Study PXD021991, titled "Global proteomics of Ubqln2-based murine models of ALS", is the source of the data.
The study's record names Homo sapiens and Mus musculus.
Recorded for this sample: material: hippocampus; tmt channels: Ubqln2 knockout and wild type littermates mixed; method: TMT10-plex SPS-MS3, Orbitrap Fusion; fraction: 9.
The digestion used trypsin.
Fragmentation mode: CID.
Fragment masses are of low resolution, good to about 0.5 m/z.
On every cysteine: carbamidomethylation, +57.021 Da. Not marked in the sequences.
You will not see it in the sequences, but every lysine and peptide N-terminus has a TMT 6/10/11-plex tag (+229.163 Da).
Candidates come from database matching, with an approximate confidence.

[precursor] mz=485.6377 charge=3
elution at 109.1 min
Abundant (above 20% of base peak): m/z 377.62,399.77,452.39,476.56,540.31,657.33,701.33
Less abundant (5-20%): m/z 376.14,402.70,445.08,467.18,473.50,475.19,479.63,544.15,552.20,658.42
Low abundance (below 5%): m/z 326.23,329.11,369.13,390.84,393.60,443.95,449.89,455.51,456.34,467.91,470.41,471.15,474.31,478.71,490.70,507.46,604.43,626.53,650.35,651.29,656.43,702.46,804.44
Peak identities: y1 +K 376.14, y2 +V 475.19, y3 +E 604.43, y4 +P 701.33, y5^2 +P 399.77, y6^2 +L 456.34, b3 +SLN 544.15, b4 +L 657.33, b4^2 329.11, b5^2 +P 377.62, b7^2 +PE 490.70, b8^2 +V 540.31, prec-18^3 479.63, b4 13C 658.42, y4 13C 702.46
Rank 1: SLNLPPEVK, probability 99%
PTMs: only the fixed ones
Molecular formula: C61[13C]8H117N13[15N]2O18
Theoretical neutral mass: 1453.8910 Da
Precursor mass error: +0.2 ppm
Share of listed intensity explained: 69%
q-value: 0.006
From protein: Amyloid-beta A4 precursor protein-binding family A member 2 (Apba2, P98084)
Residues: 284-292
Measured neutral mass: 1453.891 Da